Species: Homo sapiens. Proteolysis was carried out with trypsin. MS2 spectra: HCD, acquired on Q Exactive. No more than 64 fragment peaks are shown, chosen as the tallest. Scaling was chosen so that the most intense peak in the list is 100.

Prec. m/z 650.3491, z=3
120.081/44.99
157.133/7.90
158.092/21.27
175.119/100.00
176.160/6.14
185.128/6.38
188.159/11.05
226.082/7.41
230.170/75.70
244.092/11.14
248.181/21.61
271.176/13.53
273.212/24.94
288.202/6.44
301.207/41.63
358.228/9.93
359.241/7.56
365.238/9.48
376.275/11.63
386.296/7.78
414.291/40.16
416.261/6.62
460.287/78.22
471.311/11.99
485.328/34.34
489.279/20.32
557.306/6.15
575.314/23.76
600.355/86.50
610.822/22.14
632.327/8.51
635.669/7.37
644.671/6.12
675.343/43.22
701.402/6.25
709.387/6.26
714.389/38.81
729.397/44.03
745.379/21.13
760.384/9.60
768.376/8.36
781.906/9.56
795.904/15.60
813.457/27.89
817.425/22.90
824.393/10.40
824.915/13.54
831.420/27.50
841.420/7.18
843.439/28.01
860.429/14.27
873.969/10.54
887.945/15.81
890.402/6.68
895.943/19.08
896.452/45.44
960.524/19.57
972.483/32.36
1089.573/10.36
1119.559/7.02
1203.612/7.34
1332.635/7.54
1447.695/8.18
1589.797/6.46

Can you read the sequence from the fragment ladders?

Precursor: m/z 650.3491; charge: 3+; neutral mass: 1948.025 Da.

Reading from the C-terminal end, the y series starts at water plus a proton (19.018):
y1 175.119: +156.101 = R
y2 288.202: +113.083 = L/I
y3 359.241: +71.039 = A
y4 460.287: +101.046 = T
y5 575.314: +115.027 = D
The gap from the last y ion to the whole peptide (MH+) is 1373.72, which corresponds to unidentified residues

b ions in order from the N-terminus, measured from a proton (1.007):
b1 301.207: +300.200 = A with the terminal +229.16
b2 414.291: +113.084 = L/I
b3 485.328: +71.037 = A
b4 600.355: +115.027 = D
b5 729.397: +129.042 = E
b6 843.439: +114.042 = N
b7 972.483: +129.044 = E
b8 1119.559: +147.076 = F

From b 1119.559, y 575.314 and the neutral mass: 255.17 = perhaps R + V (order unknown)

Partial sequence: [+229.1629]-ALADENEF(255.17 Da)DTALR. Each L may be isoleucine.

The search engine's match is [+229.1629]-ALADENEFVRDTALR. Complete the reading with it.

VR weighs 255.170, for the gap of 255.17.
Its calculated mass is 1948.022 Da, and the precursor gives 1948.025.

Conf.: very strong, 99%
Annotated peaks: 175.119 is y(1), 288.202 is y(2), 359.241 is y(3), 460.287 is y(4), 575.314 is y(5), 489.279 is y(8)++, 610.822 is y(10)++, 675.343 is y(11)++, 768.376 is y(13)++, 824.915 is y(14)++, 301.207 is b(1), 414.291 is b(2), 485.328 is b(3), 600.355 is b(4), 729.397 is b(5), 843.439 is b(6), 972.483 is b(7), 1119.559 is b(8), 745.379 is b(11)++, 795.904 is b(12)++, 831.420 is b(13)++, 158.092 is y(1)-NH3, 271.176 is y(2)-NH3, 557.306 is y(5)-H2O, 714.389 is y(6)-NH3, 813.457 is y(7)-NH3, 960.524 is y(8)-NH3, 1089.573 is y(9)-NH3, 1203.612 is y(10)-NH3, 273.212 is a(1), 386.296 is a(2), 701.402 is a(5), 644.671 is p-NH3+++, 157.133 is internal LA-CO, 185.128 is internal LA, 226.082 is internal EN-H2O, 244.092 is internal EN, 120.081 is imm F, 230.170 is whole tag